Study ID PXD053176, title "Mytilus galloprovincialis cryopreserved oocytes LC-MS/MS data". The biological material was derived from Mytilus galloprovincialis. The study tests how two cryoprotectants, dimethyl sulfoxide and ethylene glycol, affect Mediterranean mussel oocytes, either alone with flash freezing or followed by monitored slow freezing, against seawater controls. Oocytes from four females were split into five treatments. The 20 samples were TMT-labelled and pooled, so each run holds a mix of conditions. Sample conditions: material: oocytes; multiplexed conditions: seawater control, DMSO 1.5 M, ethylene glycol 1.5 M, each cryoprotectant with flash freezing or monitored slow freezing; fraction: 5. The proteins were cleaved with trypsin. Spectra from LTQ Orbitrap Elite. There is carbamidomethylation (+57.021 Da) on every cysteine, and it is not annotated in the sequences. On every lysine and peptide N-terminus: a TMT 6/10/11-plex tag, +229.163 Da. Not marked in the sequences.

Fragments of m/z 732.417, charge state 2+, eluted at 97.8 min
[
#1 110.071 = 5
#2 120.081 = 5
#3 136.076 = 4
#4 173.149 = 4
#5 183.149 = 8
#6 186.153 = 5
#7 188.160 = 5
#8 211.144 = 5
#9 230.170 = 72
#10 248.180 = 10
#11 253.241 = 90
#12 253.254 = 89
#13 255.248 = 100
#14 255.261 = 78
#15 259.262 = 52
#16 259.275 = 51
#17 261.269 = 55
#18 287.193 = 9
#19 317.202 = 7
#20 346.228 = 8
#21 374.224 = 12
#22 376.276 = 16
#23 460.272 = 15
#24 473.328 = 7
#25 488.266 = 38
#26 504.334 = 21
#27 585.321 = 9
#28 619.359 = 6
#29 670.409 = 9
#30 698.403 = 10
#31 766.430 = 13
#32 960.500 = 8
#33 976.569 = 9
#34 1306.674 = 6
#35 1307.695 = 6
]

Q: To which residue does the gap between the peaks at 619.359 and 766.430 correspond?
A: Gap: 147.071 | Match: phenylalanine (F) | Residue mass: 147.068

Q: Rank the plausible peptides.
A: GSNPIFDQK 0.99

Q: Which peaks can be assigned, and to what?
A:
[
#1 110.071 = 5 unassigned
#2 120.081 = 5 imm F
#3 136.076 = 4 unassigned
#4 173.149 = 4 unassigned
#5 183.149 = 8 unassigned
#6 186.153 = 5 unassigned
#7 188.160 = 5 unassigned
#8 211.144 = 5 unassigned
#9 230.170 = 72 intact tag
#10 248.180 = 10 unassigned
#11 253.241 = 90 unassigned
#12 253.254 = 89 unassigned
#13 255.248 = 100 unassigned
#14 255.261 = 78 unassigned
#15 259.262 = 52 unassigned
#16 259.275 = 51 unassigned
#17 261.269 = 55 unassigned
#18 287.193 = 9 b1
#19 317.202 = 7 unassigned
#20 346.228 = 8 a2
#21 374.224 = 12 b2
#22 376.276 = 16 y1
#23 460.272 = 15 a3
#24 473.328 = 7 unassigned
#25 488.266 = 38 b3
#26 504.334 = 21 y2
#27 585.321 = 9 b4
#28 619.359 = 6 y3
#29 670.409 = 9 a5
#30 698.403 = 10 b5
#31 766.430 = 13 y4
#32 960.500 = 8 b7
#33 976.569 = 9 y6
#34 1306.674 = 6 unassigned
#35 1307.695 = 6 unassigned
]

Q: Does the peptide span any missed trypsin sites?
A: Zero.

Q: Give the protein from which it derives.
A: Large ribosomal subunit protein bL9m (MGAL_10B052984, A0A8B6GV18), residues 49 to 57.

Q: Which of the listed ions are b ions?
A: b1, b2, b3, b4, b5 and b7.

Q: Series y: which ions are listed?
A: y1, y2, y3, y4 and y6.